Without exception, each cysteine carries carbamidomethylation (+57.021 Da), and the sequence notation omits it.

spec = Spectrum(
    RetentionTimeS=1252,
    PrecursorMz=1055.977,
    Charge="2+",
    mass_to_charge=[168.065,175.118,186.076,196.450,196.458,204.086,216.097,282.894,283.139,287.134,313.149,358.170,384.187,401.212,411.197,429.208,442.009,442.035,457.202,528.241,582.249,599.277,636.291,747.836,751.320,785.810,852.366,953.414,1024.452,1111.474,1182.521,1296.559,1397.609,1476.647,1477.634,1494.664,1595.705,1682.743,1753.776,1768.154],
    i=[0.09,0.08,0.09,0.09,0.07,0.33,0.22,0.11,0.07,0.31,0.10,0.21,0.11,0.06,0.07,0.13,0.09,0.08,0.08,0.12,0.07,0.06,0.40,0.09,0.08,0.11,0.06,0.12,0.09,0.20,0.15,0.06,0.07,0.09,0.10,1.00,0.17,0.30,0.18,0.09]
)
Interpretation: SQAAASTPTNASATTDGSSTER
Certainty: 0.99
Modified residues: none
Molecular formula: C81H135N27O39
Calculated mass: 2109.9410 Da
Bond coverage: 16 of 21
Protein match: Glycogen synthase kinase-3 beta (GSK3B, A0A671WBZ2)
Location: 388-409
Taxon: Sparus aurata
Measured neutral mass: 2109.939 Da
Marked peaks:
* 175.118 = y1
* 216.097 = b2
* 287.134 = b3
* 313.149 = int(PTN)
* 358.170 = b4
* 384.187 = int(PTNA)
* 401.212 = a5
* 411.197 = b5-H2O
* 429.208 = b5
* 599.277 = b7-H2O
* 636.291 = y6
* 747.836 = y15^2
* 751.320 = y7
* 852.366 = y8
* 953.414 = y9
* 1024.452 = y10
* 1111.474 = y11
* 1182.521 = y12
* 1296.559 = y13
* 1397.609 = y14
* 1476.647 = y15-H2O
* 1477.634 = y15-NH3
* 1494.664 = y15
* 1595.705 = y16
* 1682.743 = y17
* 1753.776 = y18

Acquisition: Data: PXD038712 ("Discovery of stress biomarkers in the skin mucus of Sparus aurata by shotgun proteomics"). Taxon: Sparus aurata. Sample conditions: material: skin mucus; treatment: hypoxia. The peptides come from proteins digested with trypsin. Source instrument: Q Exactive.